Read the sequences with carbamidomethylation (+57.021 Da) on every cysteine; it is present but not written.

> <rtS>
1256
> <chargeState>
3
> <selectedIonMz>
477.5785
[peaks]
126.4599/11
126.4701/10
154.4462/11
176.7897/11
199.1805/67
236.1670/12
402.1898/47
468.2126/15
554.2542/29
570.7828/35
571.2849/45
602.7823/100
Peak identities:
468.2126: y8++
554.2542: y10++ +TA
602.7823: y11++ +P
402.1898: y11+++
570.7828: y11-CH4SO++
199.1805: a2+
571.2849: y11-CH4SO++ M+1
Putative IDs: {"LIPTAHGSGM(ox)FQR": "probable"}
PTMs: oxidation on M10
Elemental formula: C62H99N19O18S
Precursor mass error: +0.0 ppm
Backbone bonds with an ion: 3 of 12
Source protein: Polyribonucleotide nucleotidyltransferase (pnp, A0A0D8FYI0)
Cleavage: one end was not made by the enzyme
Residues whose order the peaks leave open: T4-A5, H6-R13

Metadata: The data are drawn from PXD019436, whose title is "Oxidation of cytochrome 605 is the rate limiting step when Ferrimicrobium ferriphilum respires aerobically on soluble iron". Origin (species): Ferrimicrobium acidiphilum DSM 19497. Proteins were proteolysed with trypsin. Instrument: Orbitrap Fusion, HCD.